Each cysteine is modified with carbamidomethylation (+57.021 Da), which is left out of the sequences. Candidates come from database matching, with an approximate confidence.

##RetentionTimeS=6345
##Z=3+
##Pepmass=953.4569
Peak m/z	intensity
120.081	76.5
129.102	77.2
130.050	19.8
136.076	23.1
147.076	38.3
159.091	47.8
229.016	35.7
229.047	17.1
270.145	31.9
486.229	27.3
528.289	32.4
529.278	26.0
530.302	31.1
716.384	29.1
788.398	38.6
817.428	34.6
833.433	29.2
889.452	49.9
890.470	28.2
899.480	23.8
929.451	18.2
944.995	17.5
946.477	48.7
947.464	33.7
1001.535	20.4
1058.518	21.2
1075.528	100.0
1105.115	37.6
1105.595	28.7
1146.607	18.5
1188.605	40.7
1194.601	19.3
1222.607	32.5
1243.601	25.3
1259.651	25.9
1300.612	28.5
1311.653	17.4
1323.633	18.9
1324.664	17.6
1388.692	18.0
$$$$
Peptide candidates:
- RVASNPYTWFTM[Oxidation]EALEETWRNLQ | high, 99%
Modifications: oxidation on M12
Elemental formula: C128H188N34O39S
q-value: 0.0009
Organism: Homo sapiens
Neutral mass: 2857.349 Da
Cleavage: one end was not made by the enzyme
Matched peaks:
- b2-NH3 2+, 120.081
- y1-NH3, 130.050
- Y immonium, 136.076
- y1, 147.076
- W immonium, 159.091
- b5, 528.289
- y4, 530.302
- y5, 716.384
- b7, 788.398
- y6, 817.428
- b8, 889.452
- y7-NH3, 929.451
- y7, 946.477
- precursor-H2O 3+, 947.464
- b9-NH3, 1058.518
- b9, 1075.528
- y9, 1188.605
- a10, 1194.601
- b10, 1222.607
- y10, 1259.651
- b11, 1323.633
- y11, 1388.692

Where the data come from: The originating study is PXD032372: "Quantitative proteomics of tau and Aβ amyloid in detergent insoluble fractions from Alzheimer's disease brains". Sample from Homo sapiens. Experimental condition: material: frontal cortex; clinical group: Alzheimer's disease. For digestion, Lys-N was used. Instrument: Orbitrap Eclipse, HCD.